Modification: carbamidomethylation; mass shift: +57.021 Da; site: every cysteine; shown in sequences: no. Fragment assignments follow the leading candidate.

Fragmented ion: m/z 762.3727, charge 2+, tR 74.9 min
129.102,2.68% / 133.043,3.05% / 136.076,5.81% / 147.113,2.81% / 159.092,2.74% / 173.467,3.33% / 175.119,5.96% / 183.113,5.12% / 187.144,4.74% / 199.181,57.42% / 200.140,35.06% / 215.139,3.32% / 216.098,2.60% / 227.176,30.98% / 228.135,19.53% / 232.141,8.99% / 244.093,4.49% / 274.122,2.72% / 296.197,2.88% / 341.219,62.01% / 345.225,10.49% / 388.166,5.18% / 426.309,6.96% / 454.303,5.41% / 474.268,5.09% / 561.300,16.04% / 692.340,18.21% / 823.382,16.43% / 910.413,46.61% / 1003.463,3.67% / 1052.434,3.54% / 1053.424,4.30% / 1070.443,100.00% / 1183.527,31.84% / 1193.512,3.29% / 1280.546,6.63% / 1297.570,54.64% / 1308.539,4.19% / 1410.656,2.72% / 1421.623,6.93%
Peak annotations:
y1+ +R 175.119
y2+ +G 232.141
y3+ +L 345.225
y4+ +E 474.268
y5+ +S 561.300
y6+ +M 692.340
y7+ +M 823.382
y8+ +S 910.413
y9+ +C 1070.443
y10+ +I 1183.527
y11+ +N 1297.570
y12+ +I 1410.656
b2+ +II 227.176
b3+ +N 341.219
b4+ +I 454.303
y9-H2O+ 1052.434
y9-NH3+ 1053.424
y11-NH3+ 1280.546
a2+ 199.181
a4+ 426.309
int. IN-CO 200.140
int. IN 228.135
int. IC 274.122
int. NIC 388.166
immonium C(cam) 133.043
Peptide candidates:
1. IINICSMMSELGR - 99%
PTMs: only the fixed ones
Calculated monoisotopic mass: 1522.7306 Da
Share of listed intensity explained: 91%
Cleavages seen: 12 of 12

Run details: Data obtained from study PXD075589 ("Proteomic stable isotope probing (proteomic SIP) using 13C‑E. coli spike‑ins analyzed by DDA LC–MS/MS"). The sample: organism: mouse gut microbiome with Escherichia coli spike-in; material: feces peptides spiked with E. coli peptides; treatment: 13C-labeled E. coli peptide spike-in; dose: 2 atom% 13C. Cleavage enzyme: trypsin. Precursors were fragmented using HCD; instrument: Orbitrap Fusion.